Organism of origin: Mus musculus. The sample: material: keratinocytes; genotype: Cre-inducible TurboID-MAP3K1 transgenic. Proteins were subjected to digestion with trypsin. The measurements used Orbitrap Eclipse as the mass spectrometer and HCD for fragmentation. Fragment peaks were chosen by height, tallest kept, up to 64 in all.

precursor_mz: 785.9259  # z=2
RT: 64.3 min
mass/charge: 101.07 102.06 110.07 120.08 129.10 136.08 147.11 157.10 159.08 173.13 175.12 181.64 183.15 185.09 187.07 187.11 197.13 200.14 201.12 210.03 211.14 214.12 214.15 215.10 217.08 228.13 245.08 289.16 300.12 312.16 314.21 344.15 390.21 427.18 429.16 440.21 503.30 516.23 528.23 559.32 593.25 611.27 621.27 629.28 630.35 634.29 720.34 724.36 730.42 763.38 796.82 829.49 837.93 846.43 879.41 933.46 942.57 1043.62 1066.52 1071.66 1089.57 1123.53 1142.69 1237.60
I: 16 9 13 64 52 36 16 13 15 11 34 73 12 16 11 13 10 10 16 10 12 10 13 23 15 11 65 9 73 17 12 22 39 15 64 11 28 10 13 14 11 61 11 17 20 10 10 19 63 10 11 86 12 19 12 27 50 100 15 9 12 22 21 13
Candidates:
#1 (+27.99)-GVDEVTIVNILTNR (prob. 85%)
Modifications: formylation on the N-terminus | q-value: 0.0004 | Protein: Annexin A2 (Anxa2, P07356) | Position in protein: 50-63 | Protein's organism: Mus musculus | Precursor neutral mass: 1569.837 Da | Residues the ladder does not order: G1-V2, N9-I10
Annotated peaks:
102.06  immonium E
157.10  a2
173.13  int(VT-CO)
175.12  y1
185.09  b2
187.11  int(VD-CO)
200.14  int(NI-CO)
201.12  int(VT)
214.12  int(VN)
215.10  int(VD)
217.08  int(DE-CO)
228.13  int(NI)
245.08  int(DE)
289.16  y2
300.12  b3
314.21  int(VTI)
390.21  y3
429.16  b4
503.30  y4
528.23  b5
611.27  b6-H2O
629.28  b6
724.36  b7-H2O
730.42  y6
829.49  y7
942.57  y8
1043.62  y9
1142.69  y10